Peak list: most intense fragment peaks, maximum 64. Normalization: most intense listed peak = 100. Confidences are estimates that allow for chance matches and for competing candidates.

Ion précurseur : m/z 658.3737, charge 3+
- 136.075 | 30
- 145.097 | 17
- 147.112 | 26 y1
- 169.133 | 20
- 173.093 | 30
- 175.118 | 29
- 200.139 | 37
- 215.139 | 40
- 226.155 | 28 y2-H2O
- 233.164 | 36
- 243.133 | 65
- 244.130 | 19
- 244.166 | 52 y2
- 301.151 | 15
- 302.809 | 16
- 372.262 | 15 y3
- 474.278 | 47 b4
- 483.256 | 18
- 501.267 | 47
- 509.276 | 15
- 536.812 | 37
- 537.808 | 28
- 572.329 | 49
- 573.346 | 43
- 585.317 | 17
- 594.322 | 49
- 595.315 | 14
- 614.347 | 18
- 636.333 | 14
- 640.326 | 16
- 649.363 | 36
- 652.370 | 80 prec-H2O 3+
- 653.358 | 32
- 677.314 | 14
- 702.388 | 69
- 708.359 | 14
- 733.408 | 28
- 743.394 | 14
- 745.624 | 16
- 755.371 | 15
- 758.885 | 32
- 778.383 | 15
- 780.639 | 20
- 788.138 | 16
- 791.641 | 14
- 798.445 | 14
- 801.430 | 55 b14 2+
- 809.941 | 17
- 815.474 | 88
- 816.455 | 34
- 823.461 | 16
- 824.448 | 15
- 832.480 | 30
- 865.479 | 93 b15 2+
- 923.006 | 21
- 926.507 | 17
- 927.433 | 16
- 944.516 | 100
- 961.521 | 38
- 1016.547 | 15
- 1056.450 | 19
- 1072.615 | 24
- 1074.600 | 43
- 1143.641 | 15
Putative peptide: LGRFPQVQAFVRSDKPK
Assignment confidence: 90%
PTMs: none | Formula: C90H145N27O23 | Calculated mass: 1972.1007 Da | Precursor error: -0.7 ppm | Share of listed intensity explained: 20% | Backbone bonds with an ion: 4 of 16 | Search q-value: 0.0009 | Protein match: Selenoprotein F (Selenof, Q9ERR7)

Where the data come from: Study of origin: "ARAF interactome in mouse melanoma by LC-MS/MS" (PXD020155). The sample analysed here came from Mus musculus. Sample details: strain: NRAS-mutated mouse melanoma cells; material: cultured melanoma cells; medium: HAM F-12 with 10% fetal bovine serum; extract: anti-ARAF immunoprecipitation, on-bead tryptic digest. Cleaved with trypsin. Fragment spectra were generated by HCD and measured on Q Exactive HF-X.